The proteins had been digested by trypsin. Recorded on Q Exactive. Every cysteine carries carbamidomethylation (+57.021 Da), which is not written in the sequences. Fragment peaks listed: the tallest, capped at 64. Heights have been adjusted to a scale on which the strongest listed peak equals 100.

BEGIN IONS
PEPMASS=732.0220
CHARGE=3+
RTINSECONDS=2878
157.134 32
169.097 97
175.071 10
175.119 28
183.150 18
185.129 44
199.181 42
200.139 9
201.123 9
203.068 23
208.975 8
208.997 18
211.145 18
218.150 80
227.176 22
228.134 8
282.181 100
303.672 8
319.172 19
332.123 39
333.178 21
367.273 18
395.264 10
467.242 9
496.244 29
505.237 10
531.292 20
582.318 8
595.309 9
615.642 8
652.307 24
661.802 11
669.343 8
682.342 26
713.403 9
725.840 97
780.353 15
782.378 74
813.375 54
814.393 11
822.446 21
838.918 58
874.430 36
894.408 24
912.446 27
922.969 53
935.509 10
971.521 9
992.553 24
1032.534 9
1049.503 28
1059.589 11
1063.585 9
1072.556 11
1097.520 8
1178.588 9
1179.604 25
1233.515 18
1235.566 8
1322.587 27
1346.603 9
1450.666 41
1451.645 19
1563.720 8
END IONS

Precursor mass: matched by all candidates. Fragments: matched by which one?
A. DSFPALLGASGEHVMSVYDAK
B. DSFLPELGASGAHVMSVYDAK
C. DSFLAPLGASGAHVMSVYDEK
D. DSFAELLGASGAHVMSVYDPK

Option A: DSFPALLGASGEHVMSVYDAK. Looking at matched b and y ions, we get 19 for A, 10 for B, 9 for C and 2 for D.

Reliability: 0.99
What each peak is: 157.13 int. AL-CO, 169.10 int. PA, 175.07 a2, 185.13 int. AL, 199.18 int. LL-CO, 200.14 y2-H2O, 201.12 y2-NH3, 203.07 b2, 218.15 y2, 227.18 int. LL, 282.18 int. PAL, 332.12 b3-H2O, 333.18 y3, 395.26 int. PALL, 496.24 y4, 595.31 y5, 615.64 y18 3+, 661.80 y12 2+, 682.34 y6, 725.84 y14 2+, 782.38 y15 2+, 813.38 y7, 838.92 y16 2+, 874.43 y17 2+, 912.45 y8, 922.97 y18 2+, 1049.50 y9, 1235.57 y11, 1322.59 y12, 1450.67 y14, 1563.72 y15